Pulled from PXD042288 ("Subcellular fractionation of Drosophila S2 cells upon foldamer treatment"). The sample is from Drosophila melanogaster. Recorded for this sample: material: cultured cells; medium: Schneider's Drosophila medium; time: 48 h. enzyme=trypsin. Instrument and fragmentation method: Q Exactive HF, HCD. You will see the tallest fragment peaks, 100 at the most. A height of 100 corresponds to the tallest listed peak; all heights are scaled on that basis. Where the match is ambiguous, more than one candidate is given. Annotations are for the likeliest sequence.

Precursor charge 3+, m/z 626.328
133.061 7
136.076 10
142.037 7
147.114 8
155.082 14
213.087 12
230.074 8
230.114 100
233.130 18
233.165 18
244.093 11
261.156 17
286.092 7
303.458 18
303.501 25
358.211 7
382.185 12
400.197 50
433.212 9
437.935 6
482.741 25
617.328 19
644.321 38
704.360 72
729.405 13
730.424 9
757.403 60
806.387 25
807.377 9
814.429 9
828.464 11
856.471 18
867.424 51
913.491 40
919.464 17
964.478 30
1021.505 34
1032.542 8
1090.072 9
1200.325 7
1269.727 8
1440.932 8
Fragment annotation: {"147.11": "y1", "261.16": "y2", "617.33": "y5", "704.36": "y6", "867.42": "y7", "964.48": "y8", "482.74": "y8 2+", "1021.51": "y9", "400.20": "b3", "644.32": "b5", "757.40": "b6", "856.47": "b7", "913.49": "b8", "382.19": "b3-H2O", "729.41": "a6", "155.08": "int(GP)", "244.09": "int(EN)", "358.21": "int(PFI)", "136.08": "Y immonium"}
Best candidate: VYHPFIVGPYSENLNK
Probability correct: 0.99
Modifications: none | Elemental formula: C89H129N21O24 | Calculated mass: 1875.9519 Da | Backbone bonds with an ion: 10 of 15 | Source protein: Drosophila dodeca-satellite protein 1 (Dp1, Q9U982) | Species: Drosophila melanogaster | Observed mass: 1875.962 Da